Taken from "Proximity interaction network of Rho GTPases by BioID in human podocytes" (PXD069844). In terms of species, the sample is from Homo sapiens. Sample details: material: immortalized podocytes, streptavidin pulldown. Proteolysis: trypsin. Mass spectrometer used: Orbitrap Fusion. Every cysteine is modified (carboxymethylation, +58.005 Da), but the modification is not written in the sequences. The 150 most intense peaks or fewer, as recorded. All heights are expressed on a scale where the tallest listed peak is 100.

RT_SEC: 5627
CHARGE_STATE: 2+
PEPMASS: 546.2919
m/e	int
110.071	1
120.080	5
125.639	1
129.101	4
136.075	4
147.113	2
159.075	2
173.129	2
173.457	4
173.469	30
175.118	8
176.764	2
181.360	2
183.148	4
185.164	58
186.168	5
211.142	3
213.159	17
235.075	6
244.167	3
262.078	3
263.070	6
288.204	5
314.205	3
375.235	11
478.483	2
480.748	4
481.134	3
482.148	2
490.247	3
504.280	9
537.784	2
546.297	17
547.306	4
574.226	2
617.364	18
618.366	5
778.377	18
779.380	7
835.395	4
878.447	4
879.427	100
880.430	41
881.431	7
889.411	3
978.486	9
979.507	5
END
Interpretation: LVTCLESLR [confident]
Chemical formula: C46H82N12O16S; Calculated monoisotopic mass: 1090.5692 Da; Precursor mass error: +0.0 ppm; Share of listed intensity explained: 74%; Bonds covered: 8 of 8; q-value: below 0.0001; Neutral mass: 1090.569 Da
Fragment ions: 175.118 is y1, 185.164 is a2, 186.168 is a2 isotope, 213.159 is b2, 235.075 is internal-TC-CO, 263.070 is internal-TC, 288.204 is y2, 314.205 is b3, 375.235 is y3, 480.748 is y8-H2O++, 504.280 is y4, 537.784 is precursor-NH3++, 617.364 is y5, 618.366 is y5 isotope, 778.377 is y6, 779.380 is y6 isotope, 879.427 is y7, 880.430 is y7 isotope, 881.431 is y7 2nd isotope, 978.486 is y8